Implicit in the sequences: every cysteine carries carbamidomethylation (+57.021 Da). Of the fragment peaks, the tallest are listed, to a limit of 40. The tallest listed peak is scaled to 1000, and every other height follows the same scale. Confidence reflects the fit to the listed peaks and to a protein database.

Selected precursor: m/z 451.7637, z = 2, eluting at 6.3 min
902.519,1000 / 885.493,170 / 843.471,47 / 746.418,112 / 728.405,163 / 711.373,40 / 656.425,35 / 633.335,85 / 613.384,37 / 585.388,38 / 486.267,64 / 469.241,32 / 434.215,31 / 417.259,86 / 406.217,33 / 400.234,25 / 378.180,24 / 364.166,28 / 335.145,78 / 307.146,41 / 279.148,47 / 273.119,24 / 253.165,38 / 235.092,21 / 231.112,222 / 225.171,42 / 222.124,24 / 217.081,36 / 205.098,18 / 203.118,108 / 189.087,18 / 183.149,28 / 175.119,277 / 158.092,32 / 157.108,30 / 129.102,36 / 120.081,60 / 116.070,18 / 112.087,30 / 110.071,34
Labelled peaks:
m/z 175.12: y1 +R
m/z 486.27: y4 +PVD
m/z 633.34: y5 +F
m/z 746.42: y6 +L
m/z 417.26: b3 +RLF
m/z 613.38: b5 +PV
m/z 728.41: b6 +D
m/z 157.11: y1-H2O
m/z 158.09: y1-NH3
m/z 273.12: y2-NH3
m/z 469.24: y4-NH3
m/z 253.17: b2-NH3
m/z 400.23: b3-NH3
m/z 711.37: b6-NH3
m/z 585.39: a5
m/z 902.52: precursor
m/z 112.09: imm(R-NH3)
m/z 120.08: imm(F)
Proposed sequence: RLFPVDR
Probability correct: 0.99
Competing matches: none
Calculated monoisotopic mass: 901.5134 Da
Explained intensity: 66%
Neutral mass: 901.513 Da

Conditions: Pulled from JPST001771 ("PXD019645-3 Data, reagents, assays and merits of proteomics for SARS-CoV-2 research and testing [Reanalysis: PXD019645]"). The peptides result from digestion with trypsin. The instrument used was Orbitrap Fusion Lumos.